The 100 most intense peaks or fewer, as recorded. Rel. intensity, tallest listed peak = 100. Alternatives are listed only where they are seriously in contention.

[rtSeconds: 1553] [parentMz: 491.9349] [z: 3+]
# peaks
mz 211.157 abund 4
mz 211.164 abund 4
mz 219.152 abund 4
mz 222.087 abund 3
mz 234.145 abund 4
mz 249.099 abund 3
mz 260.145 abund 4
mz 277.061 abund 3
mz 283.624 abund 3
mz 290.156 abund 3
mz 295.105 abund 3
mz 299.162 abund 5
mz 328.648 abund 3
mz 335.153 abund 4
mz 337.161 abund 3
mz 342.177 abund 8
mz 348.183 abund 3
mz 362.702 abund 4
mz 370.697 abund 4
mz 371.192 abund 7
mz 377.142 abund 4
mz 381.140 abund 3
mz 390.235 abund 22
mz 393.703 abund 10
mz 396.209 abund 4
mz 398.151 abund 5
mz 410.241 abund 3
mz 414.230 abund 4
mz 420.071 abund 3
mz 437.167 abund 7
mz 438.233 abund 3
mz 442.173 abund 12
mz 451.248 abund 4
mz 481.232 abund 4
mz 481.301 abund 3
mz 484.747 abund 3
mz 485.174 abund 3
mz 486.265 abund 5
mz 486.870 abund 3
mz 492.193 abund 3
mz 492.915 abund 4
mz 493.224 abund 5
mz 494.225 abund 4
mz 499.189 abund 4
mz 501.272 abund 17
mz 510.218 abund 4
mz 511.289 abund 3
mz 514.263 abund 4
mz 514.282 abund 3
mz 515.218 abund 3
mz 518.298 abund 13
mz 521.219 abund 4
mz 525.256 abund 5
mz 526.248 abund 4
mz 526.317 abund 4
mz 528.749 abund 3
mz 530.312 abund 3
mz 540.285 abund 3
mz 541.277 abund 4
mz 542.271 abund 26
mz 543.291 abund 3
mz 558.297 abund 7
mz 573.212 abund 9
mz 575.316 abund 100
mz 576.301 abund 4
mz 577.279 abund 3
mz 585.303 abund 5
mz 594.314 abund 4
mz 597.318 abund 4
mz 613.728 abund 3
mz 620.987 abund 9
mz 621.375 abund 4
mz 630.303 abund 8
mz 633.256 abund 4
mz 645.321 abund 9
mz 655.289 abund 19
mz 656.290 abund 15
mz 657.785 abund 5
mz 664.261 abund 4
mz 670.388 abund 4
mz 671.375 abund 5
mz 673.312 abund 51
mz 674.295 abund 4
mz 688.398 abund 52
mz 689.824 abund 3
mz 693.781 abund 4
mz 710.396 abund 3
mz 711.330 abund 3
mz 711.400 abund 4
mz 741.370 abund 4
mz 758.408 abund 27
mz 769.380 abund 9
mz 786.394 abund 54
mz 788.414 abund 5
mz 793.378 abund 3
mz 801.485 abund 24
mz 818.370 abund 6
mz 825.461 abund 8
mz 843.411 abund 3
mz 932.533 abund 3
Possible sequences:
  KFHEMIIGQGVSK (prob. 0.99)
Modifications: none; Calculated mass: 1472.7810 Da; Precursor error: +1.3 ppm; Matched intensity: 59%; Cleavages seen: 7 of 12; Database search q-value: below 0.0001; Protein match: Thymidine phosphorylase (EDS130_LOCUS12649, A0A814DR03); Observed mass: 1472.783 Da; Order taken from the database: K1-E4, G10-V11, S12-K13
Matched peaks:
mz,ion
234.145,y2
328.648,b5-NH3 2+
337.161,b5 2+
342.177,internal-GQGV
390.235,y4
393.703,b6 2+
396.209,b3-NH3
398.151,internal-HEM
486.265,prec-NH3 3+
501.272,y5-NH3
514.282,a4
518.298,y5
525.256,b4-NH3
542.271,b4
558.297,y6-NH3
575.316,y6
645.321,a5
670.388,y7-H2O
671.375,y7-NH3
673.312,b5
688.398,y7
758.408,a6
769.380,b6-NH3
786.394,b6
801.485,y8
932.533,y9

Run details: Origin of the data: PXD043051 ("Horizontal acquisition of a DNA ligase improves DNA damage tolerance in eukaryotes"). Species sampled: Adineta vaga. The sample: material: whole animal soluble protein extract. The digest was prepared with trypsin. The mass spectrometer was timsTOF Pro.